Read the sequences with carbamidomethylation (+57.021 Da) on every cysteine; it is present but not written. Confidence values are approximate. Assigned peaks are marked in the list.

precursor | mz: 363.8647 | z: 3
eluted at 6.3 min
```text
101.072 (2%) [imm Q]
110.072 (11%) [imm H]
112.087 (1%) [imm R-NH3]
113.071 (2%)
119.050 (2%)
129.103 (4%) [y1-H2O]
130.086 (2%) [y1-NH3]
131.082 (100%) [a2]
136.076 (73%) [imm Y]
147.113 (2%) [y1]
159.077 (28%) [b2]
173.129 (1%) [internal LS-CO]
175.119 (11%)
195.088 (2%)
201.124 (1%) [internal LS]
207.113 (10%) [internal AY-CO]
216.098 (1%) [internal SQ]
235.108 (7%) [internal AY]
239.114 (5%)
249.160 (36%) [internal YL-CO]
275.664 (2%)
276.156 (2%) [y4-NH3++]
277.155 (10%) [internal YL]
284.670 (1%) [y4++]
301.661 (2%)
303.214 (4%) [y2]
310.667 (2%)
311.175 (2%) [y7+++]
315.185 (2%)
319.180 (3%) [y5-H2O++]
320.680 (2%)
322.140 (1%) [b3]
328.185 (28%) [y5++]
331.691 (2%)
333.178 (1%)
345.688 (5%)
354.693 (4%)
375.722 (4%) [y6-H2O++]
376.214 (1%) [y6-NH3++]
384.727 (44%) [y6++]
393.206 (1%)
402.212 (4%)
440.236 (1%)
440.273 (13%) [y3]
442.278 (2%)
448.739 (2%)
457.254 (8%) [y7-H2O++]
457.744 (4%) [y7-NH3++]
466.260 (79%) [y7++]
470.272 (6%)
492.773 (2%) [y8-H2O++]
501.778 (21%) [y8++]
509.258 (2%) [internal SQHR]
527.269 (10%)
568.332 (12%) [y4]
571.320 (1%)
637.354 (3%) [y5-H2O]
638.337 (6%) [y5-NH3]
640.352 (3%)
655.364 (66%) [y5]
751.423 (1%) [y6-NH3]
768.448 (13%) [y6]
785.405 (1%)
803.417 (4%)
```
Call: SAYLSQHRK
Match probability: 0.99
Modified residues: none
Elemental formula: C47H76N16O14
Calculated monoisotopic mass: 1088.5727 Da
Error: -0.4 ppm
Matched intensity: 89%
Protein: Zinc finger protein 572 (ZNF572, Q7Z3I7)
Location: 480-488
Precursor neutral mass: 1088.572 Da
Stretches of unproven order: none

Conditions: Sample species: Homo sapiens. The sample: strain: U2OS; material: cells; method: Q Exactive HF; fraction: F5. Proteolysis: trypsin. Fragmentation: HCD.